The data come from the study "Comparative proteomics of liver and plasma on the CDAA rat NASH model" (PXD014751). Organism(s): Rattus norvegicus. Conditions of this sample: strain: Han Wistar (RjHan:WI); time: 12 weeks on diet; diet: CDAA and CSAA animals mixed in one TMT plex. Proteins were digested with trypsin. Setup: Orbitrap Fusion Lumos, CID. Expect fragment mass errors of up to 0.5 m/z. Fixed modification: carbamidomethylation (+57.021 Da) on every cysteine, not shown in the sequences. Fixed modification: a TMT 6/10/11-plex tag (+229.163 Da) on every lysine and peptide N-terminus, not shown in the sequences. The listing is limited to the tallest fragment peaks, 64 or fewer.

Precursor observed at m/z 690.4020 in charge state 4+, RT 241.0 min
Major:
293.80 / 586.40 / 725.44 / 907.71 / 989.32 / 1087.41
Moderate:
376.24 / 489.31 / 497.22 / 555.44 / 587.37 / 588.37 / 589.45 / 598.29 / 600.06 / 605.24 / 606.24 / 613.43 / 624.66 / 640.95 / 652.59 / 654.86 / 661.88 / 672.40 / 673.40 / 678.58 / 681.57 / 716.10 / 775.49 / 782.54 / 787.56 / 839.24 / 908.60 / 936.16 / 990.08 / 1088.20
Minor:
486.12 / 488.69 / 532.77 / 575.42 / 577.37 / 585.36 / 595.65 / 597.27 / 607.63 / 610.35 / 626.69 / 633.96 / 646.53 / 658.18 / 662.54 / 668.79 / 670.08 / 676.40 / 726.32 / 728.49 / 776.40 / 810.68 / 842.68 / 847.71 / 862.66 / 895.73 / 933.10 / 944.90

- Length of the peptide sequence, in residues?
  A total of 19 residues.

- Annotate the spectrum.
  376.24 [y(1)] | 489.31 [y(2)] | 586.40 [y(3)] | 293.80 [y(3)++] | 782.54 [y(5)] | 654.86 [y(9)++] | 728.49 [y(10)++] | 842.68 [y(12)++] | 585.36 [b(3)] | 839.24 [b(12)++] | 907.71 [b(13)++] | 989.32 [b(14)++] | 1087.41 [b(16)++ or y(16)++] | 587.37 [y(3) isotope]

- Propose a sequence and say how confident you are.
  NLQLDYVDLFLIHYPVPIK (confidence 99%)

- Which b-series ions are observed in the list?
  b3, b12, b13 and b14.

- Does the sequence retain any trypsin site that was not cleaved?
  Zero.